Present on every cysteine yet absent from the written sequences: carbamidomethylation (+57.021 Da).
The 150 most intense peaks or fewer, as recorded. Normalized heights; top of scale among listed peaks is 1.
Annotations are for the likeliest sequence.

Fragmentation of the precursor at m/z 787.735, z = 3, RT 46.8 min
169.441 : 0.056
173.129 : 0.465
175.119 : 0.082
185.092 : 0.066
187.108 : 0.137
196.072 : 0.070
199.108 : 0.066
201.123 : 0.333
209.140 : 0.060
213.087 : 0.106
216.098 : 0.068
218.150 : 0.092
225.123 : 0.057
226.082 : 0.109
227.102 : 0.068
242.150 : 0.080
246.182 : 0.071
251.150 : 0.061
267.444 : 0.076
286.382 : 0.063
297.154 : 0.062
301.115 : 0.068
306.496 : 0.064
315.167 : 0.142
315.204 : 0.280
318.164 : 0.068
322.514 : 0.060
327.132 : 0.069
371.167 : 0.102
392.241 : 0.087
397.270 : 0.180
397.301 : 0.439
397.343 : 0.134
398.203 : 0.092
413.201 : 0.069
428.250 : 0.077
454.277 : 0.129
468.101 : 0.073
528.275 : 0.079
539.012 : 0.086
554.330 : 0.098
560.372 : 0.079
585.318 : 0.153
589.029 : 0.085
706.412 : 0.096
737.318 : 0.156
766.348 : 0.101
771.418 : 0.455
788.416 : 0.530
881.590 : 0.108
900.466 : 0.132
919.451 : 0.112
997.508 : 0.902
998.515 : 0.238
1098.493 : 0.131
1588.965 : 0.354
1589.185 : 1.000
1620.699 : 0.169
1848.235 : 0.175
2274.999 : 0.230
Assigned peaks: 218.150: y2, 454.277: y4, 585.318: y5, 771.418: y7, 900.466: y8, 997.508: y9, 201.123: b2, 315.167: b3, 297.154: b3-H2O, 173.129: a2, 301.115: NAD internal, 413.201: PESV internal, 428.250: NSLI internal, 998.515: y9 isotope
Proposed sequence: VTNSLILHANADDPESVMHVAK
Certainty: 90%
Modifications: none
Calculated mass: 2360.1794 Da
Bond coverage: 8 of 21
Protein: 2-oxoglutarate dehydrogenase complex component E1 (A0A3Q0KF78)
Species: Schistosoma mansoni
Order taken from the database: V1-T2, S4-D13, S16-V17, H19-V20, A21-K22

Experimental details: The sample analysed here came from Schistosoma mansoni. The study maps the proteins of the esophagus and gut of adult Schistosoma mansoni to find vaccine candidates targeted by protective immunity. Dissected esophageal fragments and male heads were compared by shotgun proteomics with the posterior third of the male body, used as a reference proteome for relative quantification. Sample conditions: material: esophageal fragment; time: adult, 45 days after mouse infection. The digestion used trypsin.